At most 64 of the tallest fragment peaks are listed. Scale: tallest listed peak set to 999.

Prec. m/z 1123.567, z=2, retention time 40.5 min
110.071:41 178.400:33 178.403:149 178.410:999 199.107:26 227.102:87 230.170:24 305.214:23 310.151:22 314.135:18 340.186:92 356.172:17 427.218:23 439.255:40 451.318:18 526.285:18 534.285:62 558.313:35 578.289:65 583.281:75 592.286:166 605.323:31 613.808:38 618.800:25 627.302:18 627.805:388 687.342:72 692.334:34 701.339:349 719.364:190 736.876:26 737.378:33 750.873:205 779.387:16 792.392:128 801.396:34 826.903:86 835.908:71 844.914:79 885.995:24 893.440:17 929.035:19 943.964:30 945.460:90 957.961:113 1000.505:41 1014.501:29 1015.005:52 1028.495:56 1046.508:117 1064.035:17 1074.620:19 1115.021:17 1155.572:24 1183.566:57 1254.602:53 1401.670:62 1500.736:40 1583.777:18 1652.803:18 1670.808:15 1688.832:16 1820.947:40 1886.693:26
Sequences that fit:
1. [+304.2071]-NDANPETHAFVTSPEIVT [0.99]
Bond coverage: 15 of 17; Organism: Homo sapiens; Observed mass: 2245.119 Da; Residues the ladder does not order: N1-D2, P5-E6
Ion assignments:
- 558.313: y5
- 534.285: b2
- 605.323: b3
- 719.364: b4
- 945.460: b6
- 1046.508: b7
- 1183.566: b8
- 1254.602: b9
- 627.805: b9^2+
- 1401.670: b10
- 701.339: b10^2+
- 1500.736: b11
- 750.873: b11^2+
- 801.396: b12^2+
- 1688.832: b13
- 844.914: b13^2+
- 893.440: b14^2+
- 957.961: b15^2+
- 1014.501: b16^2+
- 1064.035: b17^2+
- 1028.495: b7-18
- 618.800: b9-18^2+
- 692.334: b10-18^2+
- 1583.777: b12-18
- 792.392: b12-18^2+
- 1670.808: b13-18
- 835.908: b13-18^2+
- 1155.572: a8
- 199.107: int PE-28
- 227.102: int PE
- 310.151: int THA
- 314.135: int SPE
- 340.186: int PEI
- 356.172: int HAF
- 427.218: int SPEI
- 439.255: int PEIV
- 110.071: immonium H
- 305.214: intact tag
- 1015.005: b16^2+ 13C

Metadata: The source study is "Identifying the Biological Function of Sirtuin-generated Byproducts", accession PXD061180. Biological source: Homo sapiens. The sample: strain: HCT116; material: cell lysate; extract: soluble fraction after 48-58 °C heat gradient; multiplexed treatments: water control, O-acetyl-ADP-ribose, ADP-ribose, nicotinamide, NAD, AMP (1 mM each). The proteins had been digested by trypsin. Mass spectrometer Orbitrap Fusion Lumos, fragmentation HCD.